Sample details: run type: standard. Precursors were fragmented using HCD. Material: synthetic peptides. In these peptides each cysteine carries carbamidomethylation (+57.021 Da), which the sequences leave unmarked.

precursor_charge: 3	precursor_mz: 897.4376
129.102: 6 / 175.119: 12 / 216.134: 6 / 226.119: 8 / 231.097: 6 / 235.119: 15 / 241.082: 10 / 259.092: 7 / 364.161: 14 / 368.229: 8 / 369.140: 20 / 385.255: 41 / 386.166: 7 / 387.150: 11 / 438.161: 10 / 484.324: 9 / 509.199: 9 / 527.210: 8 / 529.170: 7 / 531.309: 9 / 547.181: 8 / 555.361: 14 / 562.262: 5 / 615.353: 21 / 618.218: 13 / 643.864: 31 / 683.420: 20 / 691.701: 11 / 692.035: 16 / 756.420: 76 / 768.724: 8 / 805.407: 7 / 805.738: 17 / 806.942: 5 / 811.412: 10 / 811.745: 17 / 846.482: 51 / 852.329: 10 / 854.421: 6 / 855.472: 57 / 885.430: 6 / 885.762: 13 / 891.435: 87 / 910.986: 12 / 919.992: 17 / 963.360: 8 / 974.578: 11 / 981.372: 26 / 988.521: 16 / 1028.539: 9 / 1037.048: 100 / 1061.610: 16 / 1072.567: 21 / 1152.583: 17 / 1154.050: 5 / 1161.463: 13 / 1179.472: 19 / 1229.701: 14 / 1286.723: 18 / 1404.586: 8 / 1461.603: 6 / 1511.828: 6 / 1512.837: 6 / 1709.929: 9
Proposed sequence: EEQCAPHEPTPQGPASKYQAVPLR
P(correct): 0.99
Elemental formula: C116H180N34O38S | Calculated mass: 2689.2918 Da | Precursor mass error: -0.3 ppm | Matched intensity: 89% | Backbone bonds with an ion: 20 of 23 | Neutral mass: 2689.291 Da | Order not shown by the fragments: P11-Q12, P14-A15, P22-L23
Fragment matches:
175.119 y1
385.255 y3
484.324 y4
555.361 y5
683.420 y6
846.482 y7
974.578 y8
1061.610 y9
531.309 y9²⁺
1229.701 y11
615.353 y11²⁺
1286.723 y12
643.864 y12²⁺
1511.828 y14
756.420 y14²⁺
806.942 y15²⁺
1709.929 y16
855.472 y16²⁺
919.992 y17²⁺
988.521 y18²⁺
1037.048 y19²⁺
1072.567 y20²⁺
1152.583 y21²⁺
768.724 y21³⁺
811.412 y22³⁺
854.421 y23³⁺
259.092 b2
387.150 b3
547.181 b4
618.218 b5
852.329 b7
981.372 b8
1179.472 b10
1404.586 b12
1461.603 b13
368.229 y3-NH3
910.986 y17-H2O²⁺
1028.539 y19-NH3²⁺
241.082 b2-H2O
369.140 b3-H2O
529.170 b4-H2O
963.360 b8-H2O
1161.463 b10-H2O
231.097 a2
891.435 parent-H2O³⁺
216.134 internal SK
226.119 internal PQ
235.119 internal PH
364.161 internal PHE
562.262 internal PHEPT
811.745 y22³⁺ 13C
1512.837 y14 13C